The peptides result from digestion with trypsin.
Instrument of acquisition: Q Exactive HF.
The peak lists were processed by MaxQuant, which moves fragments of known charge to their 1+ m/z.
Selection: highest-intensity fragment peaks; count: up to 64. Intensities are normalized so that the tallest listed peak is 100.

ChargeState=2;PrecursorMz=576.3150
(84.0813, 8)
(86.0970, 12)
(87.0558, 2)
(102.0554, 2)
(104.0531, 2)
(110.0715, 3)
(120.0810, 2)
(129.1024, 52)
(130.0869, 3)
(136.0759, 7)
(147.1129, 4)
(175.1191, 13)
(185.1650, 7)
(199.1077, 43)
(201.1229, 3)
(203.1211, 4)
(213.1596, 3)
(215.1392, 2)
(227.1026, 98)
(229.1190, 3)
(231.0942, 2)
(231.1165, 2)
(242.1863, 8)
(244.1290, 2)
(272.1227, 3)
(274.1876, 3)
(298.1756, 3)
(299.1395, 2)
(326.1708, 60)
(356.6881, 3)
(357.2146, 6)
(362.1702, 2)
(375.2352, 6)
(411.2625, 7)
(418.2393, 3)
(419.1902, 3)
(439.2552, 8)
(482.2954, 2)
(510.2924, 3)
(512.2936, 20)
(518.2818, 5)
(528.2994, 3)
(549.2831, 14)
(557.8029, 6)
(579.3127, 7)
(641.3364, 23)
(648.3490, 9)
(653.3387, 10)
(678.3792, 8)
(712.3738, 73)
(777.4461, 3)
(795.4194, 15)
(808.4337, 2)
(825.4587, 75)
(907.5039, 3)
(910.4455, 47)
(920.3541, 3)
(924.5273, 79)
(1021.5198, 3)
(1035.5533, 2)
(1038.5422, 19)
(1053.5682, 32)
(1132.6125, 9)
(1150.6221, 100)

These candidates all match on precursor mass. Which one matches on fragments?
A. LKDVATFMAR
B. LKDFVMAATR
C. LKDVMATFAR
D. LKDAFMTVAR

The peptide is LKDFVMAATR (B).

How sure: near certain, 99%
Fragment annotation: immonium K-NH3 at 84.0813; immonium L/I at 86.0970; immonium M at 104.0531; immonium F at 120.0810; y1 at 175.1191; b2 at 242.1863; b3 at 357.2146; y4 at 418.2393; y5 at 549.2831; y6 at 648.3490; y7 at 795.4194; y8 at 910.4455; y9-NH3 at 1021.5198; y9 at 1038.5422